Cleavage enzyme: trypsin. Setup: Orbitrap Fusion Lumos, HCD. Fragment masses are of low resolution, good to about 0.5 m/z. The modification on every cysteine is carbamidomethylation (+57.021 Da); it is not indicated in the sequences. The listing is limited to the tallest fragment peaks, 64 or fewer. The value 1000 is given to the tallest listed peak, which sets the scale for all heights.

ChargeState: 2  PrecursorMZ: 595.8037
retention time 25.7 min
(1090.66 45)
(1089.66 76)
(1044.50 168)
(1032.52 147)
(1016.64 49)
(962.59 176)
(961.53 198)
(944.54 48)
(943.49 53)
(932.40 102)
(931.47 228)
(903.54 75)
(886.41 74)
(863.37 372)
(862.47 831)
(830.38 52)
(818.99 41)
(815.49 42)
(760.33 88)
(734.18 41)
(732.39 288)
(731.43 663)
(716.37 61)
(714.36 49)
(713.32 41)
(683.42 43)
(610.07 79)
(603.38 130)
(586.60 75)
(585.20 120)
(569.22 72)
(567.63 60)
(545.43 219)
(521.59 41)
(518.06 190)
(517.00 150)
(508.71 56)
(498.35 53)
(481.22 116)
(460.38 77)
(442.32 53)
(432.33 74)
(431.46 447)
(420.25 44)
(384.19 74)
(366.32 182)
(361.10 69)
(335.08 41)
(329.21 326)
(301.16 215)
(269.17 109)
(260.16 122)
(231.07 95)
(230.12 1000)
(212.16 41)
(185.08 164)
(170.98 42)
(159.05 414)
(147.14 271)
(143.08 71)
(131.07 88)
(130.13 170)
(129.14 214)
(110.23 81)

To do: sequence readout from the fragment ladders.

Precursor neutral mass is 1189.593 Da (m/z 595.8037, charge state 2+).

Here is the y series, read from the C-terminus and starting from water plus a proton (19.018):
y1 147.14: +128.12 = K/Q
y2 260.16: +113.02 = L/I
y(n) 731.43: +471.27 = a gap, left open
y(n) 862.47: +131.04 = M
y(n) 961.53: +99.06 = V
y(n) 1032.52: +70.99 = A
y(n) 1089.66: +57.14 = G
Final y -> MH+: 100.94 = T

b ladder, read from the N-terminal end, beginning with a proton (1.007):
b2 159.05: +158.04 = possibly A + S, or G + T
b3 230.12: +71.07 = A
b4 329.21: +99.09 = V
b5 460.38: +131.17 = M
b7 760.33: +299.95 = possibly H + Y, or N + W
b9 931.47: +171.14 = possibly G + N
b10 1044.50: +113.03 = L/I
Going from the last b ion to the whole peptide (MH+ minus water): 128.09 = K/Q

Together the steps give TGAVM[299.95][171.14]L(K/Q), with each open stretch written as its mass. L is written for L/I.

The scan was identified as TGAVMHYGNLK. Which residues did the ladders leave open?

Gap 299.95 -> HY (300.122)
Gap 171.14 -> GN (171.064)
Calculated mass 1189.591 Da; observed 1189.593 Da.

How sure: very strong
Ion assignments: b3 = 230.12 | y7 = 862.47 | y6 = 731.43 | y4 or y7^2+ = 431.46 | b2 = 159.05 | y7 isotope = 863.37 | b4 = 329.21 | y6 isotope = 732.39 | y1 = 147.14 | b9 = 931.47 | y10^2+ = 545.43 | a4 = 301.16 | y1-H2O = 129.14 | y8 = 961.53 | y6^2+ = 366.32 | b10 = 1044.50 | y9^2+ = 517.00 | y9 = 1032.52 | y2 = 260.16 | y8^2+ = 481.22 | b9 isotope = 932.40 | b7 = 760.33 | immonium H = 110.23 | b5 = 460.38 | y10 = 1089.66 | y8-H2O = 943.49 | b5-H2O = 442.32 | y6-NH3 = 714.36 | y10 isotope = 1090.66 | b3-H2O = 212.16